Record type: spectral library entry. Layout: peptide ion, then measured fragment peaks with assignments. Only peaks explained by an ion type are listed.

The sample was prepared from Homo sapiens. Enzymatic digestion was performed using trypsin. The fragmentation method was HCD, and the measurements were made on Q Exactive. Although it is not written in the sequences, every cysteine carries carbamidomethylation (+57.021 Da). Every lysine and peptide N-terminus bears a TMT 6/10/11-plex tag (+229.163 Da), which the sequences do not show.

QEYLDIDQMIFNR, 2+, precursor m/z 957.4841
```
{120.081, 10} [F immonium]
{136.076, 12} [Y immonium]
{158.092, 7} [y1-NH3]
{175.119, 34} [y1]
{201.124, 5} [int(LD-CO)]
{229.118, 9} [int(LD)]
{230.170, 58} [whole tag]
{244.093, 11} [int(DQ)]
{260.106, 4} [int(QM)]
{262.118, 5} [int(FN)]
{272.135, 15} [y2-NH3]
{289.162, 7} [y2]
{293.113, 5} [int(EY)]
{330.234, 29} [a1]
{344.145, 5} [int(DID)]
{357.177, 7} [int(IDQ)]
{358.229, 45} [b1]
{373.190, 5} [int(QMI)]
{375.134, 5} [int(DQM)]
{419.204, 10} [y3-NH3]
{436.230, 11} [y3]
{459.277, 21} [a2]
{487.272, 53} [b2]
{488.217, 5} [int(IDQM)]
{549.314, 9} [y4]
{622.340, 13} [a3]
{650.335, 36} [b3]
{680.357, 8} [y5]
{763.419, 25} [b4]
{791.388, 15} [y6-NH3]
{808.414, 100} [y6]
{878.447, 82} [b5]
{923.440, 11} [y7]
{948.481, 5} [parent-H2O^2+]
{948.971, 11} [parent-NH3^2+]
{991.530, 16} [b6]
{1036.526, 59} [y8]
{1106.558, 43} [b7]
{1134.528, 5} [y9-NH3]
{1151.551, 16} [y9]
{1234.615, 25} [b8]
{1264.635, 13} [y10]
{1365.657, 13} [b9]
{1427.700, 22} [y11]
{1556.742, 16} [y12]
```
Probability correct: 99%

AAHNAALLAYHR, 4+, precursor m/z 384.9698
```
{136.076, 19} [Y immonium]
{158.092, 8} [y1-NH3]
{175.119, 36} [y1]
{186.087, 4} [int(NA)]
{230.170, 41} [whole tag]
{238.124, 2} [y3^2+]
{255.155, 19} [b3^2+]
{273.212, 5} [a1]
{295.151, 8} [y2-NH3]
{301.129, 7} [int(YH)]
{301.207, 16} [b1]
{312.177, 100} [y2]
{344.249, 8} [a2]
{347.695, 87} [b5^2+]
{372.244, 31} [b2]
{374.700, 6} [b6-NH3^2+]
{383.213, 42} [b6^2+]
{439.755, 4} [b7^2+]
{458.215, 2} [y3-NH3]
{475.241, 20} [y3]
{481.308, 4} [a3]
{509.302, 17} [b3]
{546.278, 21} [y4]
{659.361, 7} [y5]
{765.423, 2} [b6]
{772.442, 3} [y6]
```
Probability correct: 99%

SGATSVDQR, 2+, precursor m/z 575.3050
```
{158.092, 2} [y1-NH3]
{175.119, 13} [y1]
{230.170, 27} [whole tag]
{285.166, 3} [y2-H2O]
{286.151, 9} [y2-NH3]
{303.177, 100} [y2]
{317.203, 4} [b1]
{374.224, 3} [b2]
{417.264, 3} [a3]
{445.261, 11} [b3]
{546.309, 13} [b4]
{605.346, 4} [a5]
{615.330, 3} [b5-H2O]
{633.339, 13} [b5]
{704.414, 5} [a6]
{732.413, 8} [b6]
{833.409, 3} [y8]
{847.437, 41} [b7]
```
Probability correct: 99%

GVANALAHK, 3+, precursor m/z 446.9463
```
{181.108, 2} [int(AH-CO)]
{186.087, 2} [int(AN)]
{209.103, 6} [int(AH)]
{230.170, 54} [whole tag]
{257.170, 37} [y2^2+]
{287.191, 7} [b1]
{358.265, 10} [a2]
{376.275, 79} [y1]
{386.260, 28} [b2]
{429.302, 3} [a3]
{457.296, 34} [b3]
{513.333, 36} [y2]
{543.345, 7} [a4]
{571.339, 100} [b4]
{584.371, 25} [y3]
{614.382, 27} [a5]
{642.376, 54} [b5]
{697.453, 3} [y4]
{727.464, 3} [a6]
{755.464, 12} [b6]
{826.495, 4} [b7]
```
Probability correct: 99%

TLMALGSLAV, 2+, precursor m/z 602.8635
```
{157.134, 4} [int(AL-CO)]
{171.113, 3} [y2-H2O]
{173.129, 3} [int(SL-CO)]
{185.128, 4} [int(AL)]
{189.123, 8} [y2]
{201.123, 2} [int(SL)]
{230.170, 16} [whole tag]
{240.134, 9} [int(LGS-H2O)]
{258.145, 2} [int(LGS)]
{303.223, 1} [a1]
{331.218, 10} [b1]
{416.308, 3} [a2]
{426.291, 1} [b2-H2O]
{444.302, 19} [b2]
{547.348, 4} [a3]
{575.342, 45} [b3]
{618.385, 6} [a4]
{646.380, 100} [b4]
{731.466, 3} [a5]
{759.464, 22} [b5]
{816.485, 30} [b6]
{875.522, 10} [a7]
{885.507, 39} [b7-H2O]
{903.517, 25} [b7]
```
Probability correct: 99%

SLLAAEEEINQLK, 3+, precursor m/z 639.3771
```
{201.087, 9} [int(AE)]
{230.170, 50} [whole tag]
{231.098, 5} [int(EE-CO)]
{241.082, 17} [int(EE-H2O)]
{243.109, 8} [int(NQ)]
{259.093, 19} [int(EE)]
{317.203, 12} [b1]
{356.193, 5} [int(INQ)]
{376.276, 100} [y1]
{402.292, 7} [a2]
{430.287, 30} [b2]
{489.360, 61} [y2]
{515.375, 6} [a3]
{543.371, 50} [b3]
{600.393, 15} [y3-NH3]
{614.408, 84} [b4]
{617.420, 19} [y3]
{685.445, 55} [b5]
{714.437, 14} [y4-NH3]
{731.463, 35} [y4]
{786.494, 5} [a6]
{814.488, 56} [b6]
{844.550, 7} [y5]
{915.534, 5} [a7]
{943.530, 31} [b7]
{1044.578, 9} [a8]
{1072.573, 43} [b8]
```
Probability correct: 99%